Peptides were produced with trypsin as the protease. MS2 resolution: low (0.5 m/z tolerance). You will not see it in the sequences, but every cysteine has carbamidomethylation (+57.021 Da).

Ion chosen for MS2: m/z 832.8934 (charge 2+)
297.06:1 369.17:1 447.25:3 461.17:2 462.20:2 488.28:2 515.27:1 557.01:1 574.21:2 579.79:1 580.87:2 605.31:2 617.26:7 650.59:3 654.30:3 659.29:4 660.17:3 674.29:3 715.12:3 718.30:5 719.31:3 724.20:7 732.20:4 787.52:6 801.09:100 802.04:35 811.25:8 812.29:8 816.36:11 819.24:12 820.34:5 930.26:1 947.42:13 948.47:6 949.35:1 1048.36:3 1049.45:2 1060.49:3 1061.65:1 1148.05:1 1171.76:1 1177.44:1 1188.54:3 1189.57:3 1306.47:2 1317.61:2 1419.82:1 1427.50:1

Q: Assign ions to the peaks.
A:
- y4+, 488.28
- y5+ +E, 617.26
- y6+ +D, 732.20
- y7+ +S, 819.24
- y8+ +K, 947.42
- y9+ +L, 1060.49
- y10+ +Q, 1188.54
- y11+ +E, 1317.61
- y11++, 659.29
- b6+, 718.30
- b9+ +KSD, 1048.36
- b10+ +E, 1177.44
- b11+ +E, 1306.47
- y7+ isotope, 820.34
- y8+ isotope, 948.47
- b9+ isotope, 1049.45
- y9+ isotope, 1061.65
- y10+ isotope, 1189.57

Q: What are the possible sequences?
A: AM(ox)EEQLKSDEELAR
P(correct): 99%
Could also be: none found

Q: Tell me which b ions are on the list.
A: b6, b9, b10 and b11.

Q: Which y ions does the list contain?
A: y4, y5, y6, y7, y8, y9, y10 and y11.